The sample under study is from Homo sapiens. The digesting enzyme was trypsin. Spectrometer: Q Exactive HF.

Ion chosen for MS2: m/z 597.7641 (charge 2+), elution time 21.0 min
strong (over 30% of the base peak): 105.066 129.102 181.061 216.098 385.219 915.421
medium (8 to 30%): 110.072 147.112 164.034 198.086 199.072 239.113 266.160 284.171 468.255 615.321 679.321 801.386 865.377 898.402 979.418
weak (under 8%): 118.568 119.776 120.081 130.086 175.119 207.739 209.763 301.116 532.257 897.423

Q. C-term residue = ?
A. Lysine, i.e. K.

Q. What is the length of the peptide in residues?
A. Number of residues: 10.

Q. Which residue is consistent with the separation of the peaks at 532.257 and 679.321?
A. The difference is 147.064, which corresponds to phenylalanine (F), residue mass 147.068.

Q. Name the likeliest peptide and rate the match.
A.
  SQNGEFM[+15.9949]THK (99%)

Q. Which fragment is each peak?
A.
- imm(H), 110.072
- imm(F), 120.081
- y1-H2O, 129.102
- y1-NH3, 130.086
- y1, 147.112
- b2-H2O, 198.086
- b2-NH3, 199.072
- b2, 216.098
- int(TH), 239.113
- y2-H2O, 266.160
- y2, 284.171
- int(NGE), 301.116
- y3, 385.219
- y4-CH4SO, 468.255
- y4, 532.257
- y5-CH4SO, 615.321
- y5, 679.321
- y7-CH4SO, 801.386
- y7, 865.377
- y8, 979.418

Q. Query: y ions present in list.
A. y1, y2, y3, y4, y5, y7 and y8.

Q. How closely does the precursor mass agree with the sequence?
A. The calculated value is m/z 597.7640, and the resulting error is +0.1 ppm.